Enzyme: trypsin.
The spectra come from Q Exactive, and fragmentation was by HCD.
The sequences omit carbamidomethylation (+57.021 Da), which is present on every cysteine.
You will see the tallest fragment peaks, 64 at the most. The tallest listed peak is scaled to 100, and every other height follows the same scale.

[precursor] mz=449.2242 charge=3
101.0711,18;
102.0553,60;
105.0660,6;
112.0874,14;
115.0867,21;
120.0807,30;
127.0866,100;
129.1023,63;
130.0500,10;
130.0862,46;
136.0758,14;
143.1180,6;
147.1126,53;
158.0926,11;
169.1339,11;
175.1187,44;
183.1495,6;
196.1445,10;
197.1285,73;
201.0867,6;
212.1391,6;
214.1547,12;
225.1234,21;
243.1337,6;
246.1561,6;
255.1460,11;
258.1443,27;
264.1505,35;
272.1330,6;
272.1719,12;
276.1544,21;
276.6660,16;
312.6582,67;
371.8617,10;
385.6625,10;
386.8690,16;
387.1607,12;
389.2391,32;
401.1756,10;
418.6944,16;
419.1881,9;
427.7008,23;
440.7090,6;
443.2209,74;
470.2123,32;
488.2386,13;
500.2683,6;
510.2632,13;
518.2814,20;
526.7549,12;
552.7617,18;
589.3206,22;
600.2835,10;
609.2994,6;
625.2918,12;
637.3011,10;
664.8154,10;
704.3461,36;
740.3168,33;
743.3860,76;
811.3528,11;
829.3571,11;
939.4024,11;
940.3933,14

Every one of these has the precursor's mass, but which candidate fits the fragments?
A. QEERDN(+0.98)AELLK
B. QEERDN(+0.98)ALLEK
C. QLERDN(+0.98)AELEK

The answer is C. Counting the matched b and y ions gives 5 for A, 7 for B and 11 for C.

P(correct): 0.95
Ions assigned: y1 (147.1126) | y2 (276.1544) | y3 (389.2391) | y4 (518.2814) | y5 (589.3206) | y6 (704.3461) | y8²⁺ (488.2386) | y9²⁺ (552.7617) | y10²⁺ (609.2994) | b4²⁺ (264.1505) | b10²⁺ (600.2835) | y1-H2O (129.1023) | y1-NH3 (130.0862) | y2-H2O (258.1443) | y4-H2O (500.2683) | b2-NH3 (225.1234) | b4-NH3 (510.2632) | b4-H2O²⁺ (255.1460) | b5-NH3 (625.2918) | b5-H2O²⁺ (312.6582) | b6-NH3 (740.3168) | b7-NH3 (811.3528) | b8-NH3 (940.3933) | b8-H2O²⁺ (470.2123) | b9-H2O²⁺ (526.7549) | a1 (101.0711) | a2 (214.1547) | parent-H2O³⁺ (443.2209) | int AE (201.0867) | int LE (243.1337) | int RD (272.1330) | int RDN(+0.98) (387.1607) | int ERD (401.1756) | imm. E (102.0553) | imm. R-NH3 (112.0874)